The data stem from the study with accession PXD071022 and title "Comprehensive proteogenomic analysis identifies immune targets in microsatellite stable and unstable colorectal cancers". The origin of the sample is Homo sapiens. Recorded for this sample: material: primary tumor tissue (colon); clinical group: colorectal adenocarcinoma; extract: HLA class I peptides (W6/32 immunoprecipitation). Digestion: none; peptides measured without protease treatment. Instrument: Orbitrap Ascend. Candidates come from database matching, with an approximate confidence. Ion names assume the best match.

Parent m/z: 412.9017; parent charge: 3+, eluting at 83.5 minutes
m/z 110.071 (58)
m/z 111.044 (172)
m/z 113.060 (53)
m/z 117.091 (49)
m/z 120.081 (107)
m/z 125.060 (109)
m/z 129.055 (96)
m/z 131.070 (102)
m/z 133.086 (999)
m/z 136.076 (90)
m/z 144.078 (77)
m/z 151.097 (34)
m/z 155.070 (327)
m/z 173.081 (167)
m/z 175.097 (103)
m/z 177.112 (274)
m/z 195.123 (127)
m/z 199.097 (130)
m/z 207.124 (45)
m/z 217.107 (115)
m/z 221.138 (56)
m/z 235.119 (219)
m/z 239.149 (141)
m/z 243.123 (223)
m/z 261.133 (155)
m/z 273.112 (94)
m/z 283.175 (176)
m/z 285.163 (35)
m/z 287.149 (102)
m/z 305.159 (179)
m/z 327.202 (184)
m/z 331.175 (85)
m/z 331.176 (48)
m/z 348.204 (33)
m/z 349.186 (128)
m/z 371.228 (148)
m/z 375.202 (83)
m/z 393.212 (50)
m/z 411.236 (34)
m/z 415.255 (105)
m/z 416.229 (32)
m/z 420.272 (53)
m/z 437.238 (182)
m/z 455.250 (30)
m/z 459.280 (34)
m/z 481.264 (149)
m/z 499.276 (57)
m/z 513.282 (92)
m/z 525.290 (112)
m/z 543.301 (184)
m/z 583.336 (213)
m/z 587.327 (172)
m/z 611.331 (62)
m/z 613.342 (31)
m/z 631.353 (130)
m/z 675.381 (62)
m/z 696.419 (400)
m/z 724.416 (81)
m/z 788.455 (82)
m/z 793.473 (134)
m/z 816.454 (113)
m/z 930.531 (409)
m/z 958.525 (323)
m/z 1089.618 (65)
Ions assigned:
ion	m/z
y3	416.229
y4	513.282
b4	611.331
b5	724.416
b6++	411.236
b7	958.525
a3	420.272
a4	583.336
a5	696.419
a7	930.531
imm(H)	110.071
imm(F)	120.081
imm(Y)	136.076
Best candidate: RKYYLPHLF
Chance of being right: 0.90
Modifications: none
Precursor mass error: +1.4 ppm
Share of listed intensity explained: 22%
Cleavages seen: 4 of 8
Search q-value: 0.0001
From protein: Ral GTPase-activating protein subunit alpha-2 (RALGAPA2, Q2PPJ7)
Taxon: Homo sapiens
Measured neutral mass: 1235.683 Da